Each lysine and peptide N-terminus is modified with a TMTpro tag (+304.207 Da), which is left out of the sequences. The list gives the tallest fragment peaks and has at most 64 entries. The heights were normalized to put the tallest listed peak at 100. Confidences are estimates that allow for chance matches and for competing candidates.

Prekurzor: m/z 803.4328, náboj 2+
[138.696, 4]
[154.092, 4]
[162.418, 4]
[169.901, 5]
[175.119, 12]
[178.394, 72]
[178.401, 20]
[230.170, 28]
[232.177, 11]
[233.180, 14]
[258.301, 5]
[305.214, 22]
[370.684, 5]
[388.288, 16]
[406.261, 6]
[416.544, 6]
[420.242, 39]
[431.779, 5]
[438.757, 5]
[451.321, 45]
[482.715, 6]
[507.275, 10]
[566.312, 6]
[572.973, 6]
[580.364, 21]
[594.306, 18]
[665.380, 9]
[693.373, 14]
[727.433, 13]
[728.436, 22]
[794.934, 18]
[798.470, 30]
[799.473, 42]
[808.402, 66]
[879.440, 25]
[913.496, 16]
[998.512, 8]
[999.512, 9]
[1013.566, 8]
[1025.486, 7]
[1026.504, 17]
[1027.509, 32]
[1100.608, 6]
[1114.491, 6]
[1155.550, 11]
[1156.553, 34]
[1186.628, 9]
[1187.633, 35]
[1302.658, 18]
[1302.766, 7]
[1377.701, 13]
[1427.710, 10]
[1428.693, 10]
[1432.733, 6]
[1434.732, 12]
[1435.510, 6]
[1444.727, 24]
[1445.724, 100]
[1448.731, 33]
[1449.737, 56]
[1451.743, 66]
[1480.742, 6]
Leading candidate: DSSVDAFEK
Match probability: 0.99
Elemental formula: C58[13C]14H114N12[15N]4O24; Calculated mass: 1604.8543 Da; Precursor mass error: -2.0 ppm; Matched intensity: 32%; Backbone bonds with an ion: 8 of 8; Taxon: Saccharomyces cerevisiae
Interpreted peaks:
[138.696, 4] <?>
[154.092, 4] <?>
[162.418, 4] <?>
[169.901, 5] <?>
[175.119, 12] <?>
[178.394, 72] <?>
[178.401, 20] <?>
[230.170, 28] <?>
[232.177, 11] <?>
[233.180, 14] <?>
[258.301, 5] <?>
[305.214, 22] <whole tag>
[370.684, 5] <?>
[388.288, 16] <?>
[406.261, 6] <?>
[416.544, 6] <?>
[420.242, 39] <b1>
[431.779, 5] <?>
[438.757, 5] <?>
[451.321, 45] <y1>
[482.715, 6] <?>
[507.275, 10] <b2>
[566.312, 6] <a3>
[572.973, 6] <?>
[580.364, 21] <y2>
[594.306, 18] <b3>
[665.380, 9] <a4>
[693.373, 14] <b4>
[727.433, 13] <y3>
[728.436, 22] <?>
[794.934, 18] <?>
[798.470, 30] <y4>
[799.473, 42] <?>
[808.402, 66] <b5>
[879.440, 25] <b6>
[913.496, 16] <y5>
[998.512, 8] <a7>
[999.512, 9] <a7+i>
[1013.566, 8] <?>
[1025.486, 7] <?>
[1026.504, 17] <b7>
[1027.509, 32] <?>
[1100.608, 6] <?>
[1114.491, 6] <?>
[1155.550, 11] <b8>
[1156.553, 34] <?>
[1186.628, 9] <y8>
[1187.633, 35] <?>
[1302.658, 18] <?>
[1302.766, 7] <?>
[1377.701, 13] <?>
[1427.710, 10] <?>
[1428.693, 10] <?>
[1432.733, 6] <?>
[1434.732, 12] <?>
[1435.510, 6] <?>
[1444.727, 24] <?>
[1445.724, 100] <?>
[1448.731, 33] <?>
[1449.737, 56] <?>
[1451.743, 66] <?>
[1480.742, 6] <?>

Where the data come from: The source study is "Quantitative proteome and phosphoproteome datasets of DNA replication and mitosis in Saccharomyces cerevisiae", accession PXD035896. This one is from Saccharomyces cerevisiae. Conditions of this sample: strain: W303; material: cells; genotype: wild type; medium: YEPD (yeast extract, peptone, glucose); method: TMT isobaric labelling. Digested with trypsin. Fragmentation was carried out by HCD.